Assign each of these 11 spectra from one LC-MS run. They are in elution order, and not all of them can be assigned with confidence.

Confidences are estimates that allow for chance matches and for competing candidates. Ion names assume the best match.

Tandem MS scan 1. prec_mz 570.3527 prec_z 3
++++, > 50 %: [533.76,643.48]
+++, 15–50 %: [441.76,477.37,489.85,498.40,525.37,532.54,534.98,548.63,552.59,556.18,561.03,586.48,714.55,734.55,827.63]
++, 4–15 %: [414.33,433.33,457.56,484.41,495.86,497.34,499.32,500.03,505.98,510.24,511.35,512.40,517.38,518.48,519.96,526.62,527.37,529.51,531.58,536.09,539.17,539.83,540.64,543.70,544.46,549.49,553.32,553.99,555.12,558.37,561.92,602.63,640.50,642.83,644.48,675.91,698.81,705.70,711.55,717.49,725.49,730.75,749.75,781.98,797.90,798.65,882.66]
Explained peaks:
529.51 → y5
586.48 → y6 +G
643.48 → y7 +G
714.55 → y8 +A
827.63 → y9 +L
734.55 → y14++
527.37 → b4
711.55 → b6 +LA
882.66 → b7 +K(carb)
498.40 → b8++ +L
533.76 → b9++ +A
644.48 → y7 M+1
Candidate peptides:
* LQERLAK(carb)LAGGVAVIK (confidence 85%)

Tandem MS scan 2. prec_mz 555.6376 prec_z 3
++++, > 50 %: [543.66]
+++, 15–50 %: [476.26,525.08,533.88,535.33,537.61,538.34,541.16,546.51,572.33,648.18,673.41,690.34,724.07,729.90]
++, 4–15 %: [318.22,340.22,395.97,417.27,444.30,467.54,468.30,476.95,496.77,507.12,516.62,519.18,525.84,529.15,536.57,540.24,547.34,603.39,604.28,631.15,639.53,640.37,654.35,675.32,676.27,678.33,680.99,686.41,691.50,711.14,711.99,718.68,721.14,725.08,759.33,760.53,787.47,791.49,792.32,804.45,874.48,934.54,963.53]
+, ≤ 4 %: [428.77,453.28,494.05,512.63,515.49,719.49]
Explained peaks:
444.30 → y4
515.49 → y5 +A
572.33 → y6 +G
673.41 → y7 +T
760.53 → y8 +S
874.48 → y9 +N
543.66 → y11++ +VL
686.41 → y13++ +ER
729.90 → y14++ +S
678.33 → b5
791.49 → b6 +L
453.28 → b7++ +N
496.77 → b8++ +S
721.14 → y14-H2O++
538.34 → b9-H2O++
Candidate peptides:
* (carb)-YSERVLNSTGALALK (confidence 85%)

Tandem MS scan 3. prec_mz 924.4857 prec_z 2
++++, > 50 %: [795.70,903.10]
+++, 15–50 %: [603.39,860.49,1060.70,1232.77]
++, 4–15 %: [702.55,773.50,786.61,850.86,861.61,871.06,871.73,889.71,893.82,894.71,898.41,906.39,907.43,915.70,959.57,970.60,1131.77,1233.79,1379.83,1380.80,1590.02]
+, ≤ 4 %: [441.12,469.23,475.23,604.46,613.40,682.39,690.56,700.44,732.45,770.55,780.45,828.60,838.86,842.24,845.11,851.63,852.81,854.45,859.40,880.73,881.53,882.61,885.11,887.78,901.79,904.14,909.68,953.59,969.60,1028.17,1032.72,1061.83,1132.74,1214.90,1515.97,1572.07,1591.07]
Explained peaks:
603.39 → y6
702.55 → y7 +V
773.50 → y8 +A
860.49 → y9 +S
959.57 → y10 +V
1060.70 → y11 +T
1131.77 → y12 +A
1232.77 → y13 +T
1379.83 → y14 +F
690.56 → y14++
1590.02 → y16 +PL
795.70 → y16++
469.23 → b4
889.71 → b8
1515.97 → b15
1572.07 → y16-H2O
786.61 → y16-H2O++
700.44 → b6-NH3
770.55 → b7-H2O
871.73 → b8-H2O
970.60 → b9-H2O
915.70 → parent-H2O++
604.46 → y6 M+1
1061.83 → y11 M+1
1132.74 → y12 M+1
1233.79 → y13 M+1
1380.80 → y14 M+1
1591.07 → y16 M+1
Candidate peptides:
* (carb)-SQPLFTATVSAVGGREGK (confidence 80%)

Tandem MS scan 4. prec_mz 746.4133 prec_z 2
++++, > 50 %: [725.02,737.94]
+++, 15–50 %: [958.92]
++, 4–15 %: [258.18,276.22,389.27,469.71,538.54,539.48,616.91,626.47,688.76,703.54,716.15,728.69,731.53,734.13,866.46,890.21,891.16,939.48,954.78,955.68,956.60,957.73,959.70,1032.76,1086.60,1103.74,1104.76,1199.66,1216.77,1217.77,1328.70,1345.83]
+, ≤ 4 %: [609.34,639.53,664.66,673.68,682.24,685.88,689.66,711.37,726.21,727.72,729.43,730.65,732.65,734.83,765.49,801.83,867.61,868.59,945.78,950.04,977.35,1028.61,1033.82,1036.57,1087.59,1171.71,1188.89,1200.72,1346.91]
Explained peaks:
276.22 → y2 +EK
389.27 → y3 +I
765.49 → y7
866.46 → y8 +T
626.47 → b5
956.60 → b9
1103.74 → b10 +F
1216.77 → b11 +I
1345.83 → b12 +E
258.18 → y2-H2O
609.34 → b5-NH3
939.48 → b9-NH3
1086.60 → b10-NH3
1199.66 → b11-NH3
1328.70 → b12-NH3
957.73 → b9 M+1
1087.59 → b10-NH3 M+1
1104.76 → b10 M+1
1200.72 → b11-NH3 M+1
1217.77 → b11 M+1
1346.91 → b12 M+1
Candidate peptides:
* (carb)-RLALETGTAFIEK (confidence 75%)

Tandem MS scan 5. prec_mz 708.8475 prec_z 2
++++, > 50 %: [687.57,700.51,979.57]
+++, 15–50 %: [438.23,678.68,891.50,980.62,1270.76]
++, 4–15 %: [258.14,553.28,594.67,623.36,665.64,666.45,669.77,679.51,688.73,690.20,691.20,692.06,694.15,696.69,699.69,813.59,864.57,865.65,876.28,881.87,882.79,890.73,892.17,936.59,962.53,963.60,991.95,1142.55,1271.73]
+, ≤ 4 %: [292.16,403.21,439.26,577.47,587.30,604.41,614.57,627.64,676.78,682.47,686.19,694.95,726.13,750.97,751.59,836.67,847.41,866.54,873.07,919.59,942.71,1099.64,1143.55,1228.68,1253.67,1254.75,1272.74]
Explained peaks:
438.23 → y3 +YQK
553.28 → y4 +D
666.45 → y5 +L
813.59 → y6 +F
604.41 → b4
751.59 → b5 +F
864.57 → b6 +L
979.57 → b7 +D
1142.55 → b8 +Y
1270.76 → b9 +Q
258.14 → y2-NH3
1228.68 → y9-NH3
587.30 → b4-NH3
847.41 → b6-NH3
962.53 → b7-NH3
1253.67 → b9-NH3
699.69 → parent-H2O++
439.26 → y3 M+1
865.65 → b6 M+1
963.60 → b7-NH3 M+1
980.62 → b7 M+1
1143.55 → b8 M+1
1254.75 → b9-NH3 M+1
1271.73 → b9 M+1
Candidate peptides:
* (carb)-QFREFLDYQK (confidence 85%)

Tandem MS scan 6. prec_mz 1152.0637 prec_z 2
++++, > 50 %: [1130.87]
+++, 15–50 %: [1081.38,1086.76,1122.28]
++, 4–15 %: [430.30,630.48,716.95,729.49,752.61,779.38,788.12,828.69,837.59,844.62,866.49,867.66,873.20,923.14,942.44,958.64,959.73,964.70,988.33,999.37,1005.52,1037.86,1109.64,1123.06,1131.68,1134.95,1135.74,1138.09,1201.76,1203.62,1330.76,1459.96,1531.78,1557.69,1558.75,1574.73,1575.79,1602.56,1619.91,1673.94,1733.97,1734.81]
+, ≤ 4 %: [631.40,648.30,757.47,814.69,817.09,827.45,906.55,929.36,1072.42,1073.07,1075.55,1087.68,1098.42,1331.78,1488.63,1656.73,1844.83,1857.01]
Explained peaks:
430.30 → y4
630.48 → y6 +AE
729.49 → y7 +V
958.64 → y9 +ND
1086.76 → y10 +K
1201.76 → y11 +D
1330.76 → y12 +E
1459.96 → y13 +E
1619.91 → y14 +C(cam)
1733.97 → y15 +N
988.33 → y17++ +LQ
1081.38 → y19++ +SV
1574.73 → b13
788.12 → b13++
1673.94 → b14 +V
827.45 → b7-NH3
1557.69 → b13-NH3
1857.01 → b16-NH3
631.40 → y6 M+1
959.73 → y9 M+1
1087.68 → y10 M+1
1331.78 → y12 M+1
1558.75 → b13-NH3 M+1
1575.79 → b13 M+1
1734.81 → y15 M+1
Candidate peptides:
* (carb)-VSVLQNC(cam)EEDKNDVAEALVK (confidence 85%)

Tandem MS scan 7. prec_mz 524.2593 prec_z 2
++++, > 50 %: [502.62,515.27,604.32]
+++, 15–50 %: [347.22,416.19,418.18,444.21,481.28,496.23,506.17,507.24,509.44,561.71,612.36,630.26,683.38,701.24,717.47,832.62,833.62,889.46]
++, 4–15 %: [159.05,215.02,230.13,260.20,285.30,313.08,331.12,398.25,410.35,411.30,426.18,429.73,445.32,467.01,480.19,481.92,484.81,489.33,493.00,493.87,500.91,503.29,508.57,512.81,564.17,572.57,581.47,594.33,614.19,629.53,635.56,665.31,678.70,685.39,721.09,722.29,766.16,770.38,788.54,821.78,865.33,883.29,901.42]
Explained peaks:
260.20 → y2 +IK
347.22 → y3 +S
418.18 → y4 +A
604.32 → y5 +W
717.47 → y6 +L
889.46 → y8 +GD
331.12 → b3 +(carb)-DGD
444.21 → b4 +L
630.26 → b5 +W
701.24 → b6 +A
901.42 → b8 +SI
313.08 → b3-H2O
426.18 → b4-H2O
770.38 → b7-H2O
883.29 → b8-H2O
416.19 → a4
515.27 → parent-H2O++
Candidate peptides:
* (carb)-DGDLWASIK (confidence 80%)

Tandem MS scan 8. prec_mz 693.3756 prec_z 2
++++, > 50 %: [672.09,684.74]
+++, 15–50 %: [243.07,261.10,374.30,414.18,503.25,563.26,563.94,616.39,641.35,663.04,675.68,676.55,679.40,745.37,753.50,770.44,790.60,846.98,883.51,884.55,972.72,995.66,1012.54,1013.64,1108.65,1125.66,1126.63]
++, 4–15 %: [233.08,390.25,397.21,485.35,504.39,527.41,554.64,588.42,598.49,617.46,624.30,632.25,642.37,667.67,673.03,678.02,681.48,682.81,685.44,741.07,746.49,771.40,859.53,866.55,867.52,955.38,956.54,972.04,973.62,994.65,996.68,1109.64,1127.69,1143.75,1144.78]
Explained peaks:
243.07 → y2 +SH
414.18 → y3 +K(carb)
527.41 → y4 +L
641.35 → y5 +N
770.44 → y6 +E
883.51 → y7 +L
1012.54 → y8 +E
1125.66 → y9 +I
261.10 → b2 +FL
374.30 → b3 +I
503.25 → b4 +E
616.39 → b5 +L
745.37 → b6 +E
859.53 → b7 +N
1143.75 → b9 +LK(carb)
397.21 → y3-NH3
624.30 → y5-NH3
994.65 → y8-H2O
485.35 → b4-H2O
598.49 → b5-H2O
1126.63 → b9-NH3
588.42 → a5
684.74 → parent-H2O++
504.39 → b4 M+1
617.46 → b5 M+1
642.37 → y5 M+1
746.49 → b6 M+1
771.40 → y6 M+1
884.55 → y7 M+1
1013.64 → y8 M+1
1127.69 → b9-NH3 M+1
Candidate peptides:
* FLIELENLK(carb)SH (confidence 90%)

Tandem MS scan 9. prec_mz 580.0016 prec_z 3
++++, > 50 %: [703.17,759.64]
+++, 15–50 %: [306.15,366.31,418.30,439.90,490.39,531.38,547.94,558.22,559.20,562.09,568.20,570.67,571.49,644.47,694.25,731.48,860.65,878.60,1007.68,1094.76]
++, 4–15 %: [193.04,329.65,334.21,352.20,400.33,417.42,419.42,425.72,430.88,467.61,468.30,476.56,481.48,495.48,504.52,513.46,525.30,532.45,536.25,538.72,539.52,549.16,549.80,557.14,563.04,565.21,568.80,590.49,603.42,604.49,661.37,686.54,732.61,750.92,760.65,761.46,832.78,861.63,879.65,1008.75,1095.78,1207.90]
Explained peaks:
418.30 → y4
531.38 → y5 +L
644.47 → y6 +I
860.65 → y8 +TD
430.88 → y8++
1007.68 → y9 +F
504.52 → y9++
568.20 → y10++ +Q
703.17 → y12++ +RL
334.21 → b2 +(cam)-YI
603.42 → b4 +RL
731.48 → b5 +Q
366.31 → b5++
878.60 → b6 +F
439.90 → b6++
1094.76 → b8 +TD
547.94 → b8++
1207.90 → b9 +I
604.49 → b9++
400.33 → y4-H2O
513.46 → y5-H2O
495.48 → y9-H2O++
694.25 → y12-H2O++
481.48 → b7-H2O++
193.04 → a1
306.15 → a2
490.39 → b3 or b7++
759.64 → y7 or y13++
419.42 → y4 M+1
532.45 → y5 M+1
732.61 → b5 M+1
861.63 → y8 M+1
879.65 → b6 M+1
1008.75 → y9 M+1
1095.78 → b8 M+1
Candidate peptides:
* (cam)-YIRLQFTDILGTIK (confidence 65%)

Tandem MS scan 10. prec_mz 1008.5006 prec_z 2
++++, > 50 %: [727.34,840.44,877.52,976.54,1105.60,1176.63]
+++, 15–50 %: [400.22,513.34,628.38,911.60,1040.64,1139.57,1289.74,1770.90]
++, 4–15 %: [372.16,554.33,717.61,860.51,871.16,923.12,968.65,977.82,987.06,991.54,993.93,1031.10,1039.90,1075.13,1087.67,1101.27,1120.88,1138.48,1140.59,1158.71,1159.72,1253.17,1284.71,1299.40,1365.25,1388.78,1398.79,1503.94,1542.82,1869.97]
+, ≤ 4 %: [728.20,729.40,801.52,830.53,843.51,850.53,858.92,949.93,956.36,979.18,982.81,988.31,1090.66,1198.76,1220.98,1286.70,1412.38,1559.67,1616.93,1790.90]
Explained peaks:
717.61 → y6
877.52 → y7 +C(cam)
976.54 → y8 +V
1105.60 → y9 +E
1176.63 → y10 +A
1289.74 → y11 +L
1388.78 → y12 +V
1503.94 → y13 +D
1616.93 → y14 +L
923.12 → y16++ +EV
400.22 → b3 +(carb)-QEV
513.34 → b4 +L
628.38 → b5 +D
727.34 → b6 +V
840.44 → b7 +L
911.60 → b8 +A
1040.64 → b9 +E
1139.57 → b10 +V
1542.82 → b13 +C(cam)QD
1770.90 → b15 +DI
1869.97 → b16 +V
860.51 → y7-NH3
1087.67 → y9-H2O
1158.71 → y10-H2O
1159.72 → y10-NH3
372.16 → a3
728.20 → b6 M+1
1140.59 → b10 M+1
Candidate peptides:
* (carb)-QEVLDVLAEVC(cam)QDDIVK (confidence 90%)

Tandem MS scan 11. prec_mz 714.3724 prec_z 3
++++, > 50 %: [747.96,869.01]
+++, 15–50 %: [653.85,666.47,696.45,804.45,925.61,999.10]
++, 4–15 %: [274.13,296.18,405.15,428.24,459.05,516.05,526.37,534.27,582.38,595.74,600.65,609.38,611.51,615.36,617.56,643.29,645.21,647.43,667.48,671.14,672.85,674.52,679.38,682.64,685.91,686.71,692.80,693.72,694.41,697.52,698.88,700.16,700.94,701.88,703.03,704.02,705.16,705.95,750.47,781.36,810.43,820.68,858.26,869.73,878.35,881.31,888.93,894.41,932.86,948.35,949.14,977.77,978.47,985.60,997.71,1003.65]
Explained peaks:
747.96 → y13++
804.45 → y14++ +I
869.01 → y15++ +E
925.61 → y16++ +I
617.56 → y16+++
999.10 → y17++ +F
405.15 → b3 +(carb)-TFI
534.27 → b4 +E
647.43 → b5 +I
810.43 → b6 +Y
692.80 → b11++
274.13 → b2-H2O
666.47 → y12++ or y17+++
Candidate peptides:
* (carb)-TFIEIYSDLEELADIAKK (confidence 80%)

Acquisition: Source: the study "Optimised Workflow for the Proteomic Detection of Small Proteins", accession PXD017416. The origin of the sample is Bacillus subtilis subsp. subtilis str. 168. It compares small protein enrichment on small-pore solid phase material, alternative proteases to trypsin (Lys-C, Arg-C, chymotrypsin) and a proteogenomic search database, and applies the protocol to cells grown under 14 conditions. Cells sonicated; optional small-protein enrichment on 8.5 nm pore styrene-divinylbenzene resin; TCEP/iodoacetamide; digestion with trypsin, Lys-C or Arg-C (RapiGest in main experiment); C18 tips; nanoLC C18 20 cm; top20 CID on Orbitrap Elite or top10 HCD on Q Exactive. Recorded for this sample: strain: 168 trp+; material: cells; extract: Lys-C digest; method: LTQ Orbitrap Elite, CID. Digestion was done with trypsin. Fragmentation mode: CID. Fragment m/z values are accurate only to about 0.5.